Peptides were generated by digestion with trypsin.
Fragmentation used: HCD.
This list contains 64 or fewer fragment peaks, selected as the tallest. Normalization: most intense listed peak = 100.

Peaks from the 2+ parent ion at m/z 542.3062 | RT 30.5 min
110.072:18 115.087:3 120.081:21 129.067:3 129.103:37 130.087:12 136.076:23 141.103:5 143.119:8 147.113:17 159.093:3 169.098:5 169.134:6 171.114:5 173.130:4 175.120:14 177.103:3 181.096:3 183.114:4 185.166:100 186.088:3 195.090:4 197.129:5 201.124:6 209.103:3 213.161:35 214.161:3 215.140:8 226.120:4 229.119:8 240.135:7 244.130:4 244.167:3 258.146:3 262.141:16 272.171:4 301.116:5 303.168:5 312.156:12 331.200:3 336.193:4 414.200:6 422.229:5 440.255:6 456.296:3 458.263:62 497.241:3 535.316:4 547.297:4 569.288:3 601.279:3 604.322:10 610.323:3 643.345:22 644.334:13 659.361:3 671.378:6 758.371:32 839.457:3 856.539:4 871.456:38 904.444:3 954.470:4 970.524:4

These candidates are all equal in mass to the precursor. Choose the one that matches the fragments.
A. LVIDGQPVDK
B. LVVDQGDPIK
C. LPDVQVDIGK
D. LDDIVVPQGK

It is A, LVIDGQPVDK. b and y ions matched to peaks: 8 for A, 4 for B, 3 for C and 3 for D.

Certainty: 99%
Labelled peaks:
147.113: y1
262.141: y2
458.263: y4
643.345: y6
758.371: y7
871.456: y8
970.524: y9
213.161: b2
129.103: y1-H2O
130.087: y1-NH3
244.130: y2-H2O
440.255: y4-H2O
185.166: a2
169.134: internal PV-CO
186.088: internal GQ
197.129: internal PV
201.124: internal ID-CO
226.120: internal QP
229.119: internal ID
301.116: internal DGQ
312.156: internal PVD
414.200: internal IDGQ